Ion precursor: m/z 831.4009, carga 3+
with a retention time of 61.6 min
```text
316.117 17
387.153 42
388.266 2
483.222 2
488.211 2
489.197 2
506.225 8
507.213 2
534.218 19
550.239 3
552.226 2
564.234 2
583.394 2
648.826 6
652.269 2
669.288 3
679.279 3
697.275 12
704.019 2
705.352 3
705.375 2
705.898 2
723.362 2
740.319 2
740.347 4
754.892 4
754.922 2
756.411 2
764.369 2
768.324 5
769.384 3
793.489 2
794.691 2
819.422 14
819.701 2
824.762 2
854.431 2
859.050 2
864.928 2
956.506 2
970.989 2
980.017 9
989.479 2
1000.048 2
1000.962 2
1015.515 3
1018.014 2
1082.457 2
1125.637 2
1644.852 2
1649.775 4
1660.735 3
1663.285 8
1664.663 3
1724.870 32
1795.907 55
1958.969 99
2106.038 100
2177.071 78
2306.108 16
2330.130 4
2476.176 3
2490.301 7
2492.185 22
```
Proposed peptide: DAEAFYASEVLSTNFKDSEAAVK
Reliability: 90%
Formula: C110H166N26O40; Calculated monoisotopic mass: 2491.1755 Da; Precursor mass error: +2.2 ppm; Backbone bonds with an ion: 10 of 22; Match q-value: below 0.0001; Precursor neutral mass: 2491.181 Da; Order not fixed by the main ion series: D1-A2, S12-K23
Ions assigned:
```text
316.117 17 (b3+)
387.153 42 (b4+)
388.266 2 (n/a)
483.222 2 (n/a)
488.211 2 (n/a)
489.197 2 (n/a)
506.225 8 (a5+)
507.213 2 (n/a)
534.218 19 (b5+)
550.239 3 (n/a)
552.226 2 (n/a)
564.234 2 (n/a)
583.394 2 (n/a)
648.826 6 (y12++)
652.269 2 (n/a)
669.288 3 (a6+)
679.279 3 (b6-H2O+)
697.275 12 (b6+)
704.019 2 (n/a)
705.352 3 (n/a)
705.375 2 (y13++)
705.898 2 (n/a)
723.362 2 (n/a)
740.319 2 (a7+)
740.347 4 (n/a)
754.892 4 (y14++)
754.922 2 (n/a)
756.411 2 (n/a)
764.369 2 (n/a)
768.324 5 (b7+)
769.384 3 (n/a)
793.489 2 (n/a)
794.691 2 (n/a)
819.422 14 (y15++)
819.701 2 (n/a)
824.762 2 (n/a)
854.431 2 (y16-NH3++)
859.050 2 (n/a)
864.928 2 (n/a)
956.506 2 (n/a)
970.989 2 (y18-H2O++)
980.017 9 (n/a)
989.479 2 (n/a)
1000.048 2 (n/a)
1000.962 2 (n/a)
1015.515 3 (n/a)
1018.014 2 (n/a)
1082.457 2 (n/a)
1125.637 2 (n/a)
1644.852 2 (n/a)
1649.775 4 (n/a)
1660.735 3 (n/a)
1663.285 8 (n/a)
1664.663 3 (n/a)
1724.870 32 (y16+)
1795.907 55 (y17+)
1958.969 99 (y18+)
2106.038 100 (y19+)
2177.071 78 (y20+)
2306.108 16 (y21+)
2330.130 4 (n/a)
2476.176 3 (n/a)
2490.301 7 (n/a)
2492.185 22 (precursor+)
```

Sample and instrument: Sample: Bos taurus. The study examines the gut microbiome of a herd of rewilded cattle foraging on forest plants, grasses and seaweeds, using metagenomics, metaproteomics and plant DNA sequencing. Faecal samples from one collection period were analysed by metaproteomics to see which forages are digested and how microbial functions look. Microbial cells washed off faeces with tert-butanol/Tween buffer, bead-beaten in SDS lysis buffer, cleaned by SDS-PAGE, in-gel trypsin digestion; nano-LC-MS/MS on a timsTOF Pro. Recorded for this sample: material: feces; setting: rewilded free-ranging herd, forest and coastal foraging; extract: microbial cell protein, in-gel tryptic digest. The proteins underwent trypsin digestion. The spectra were recorded on timsTOF Pro.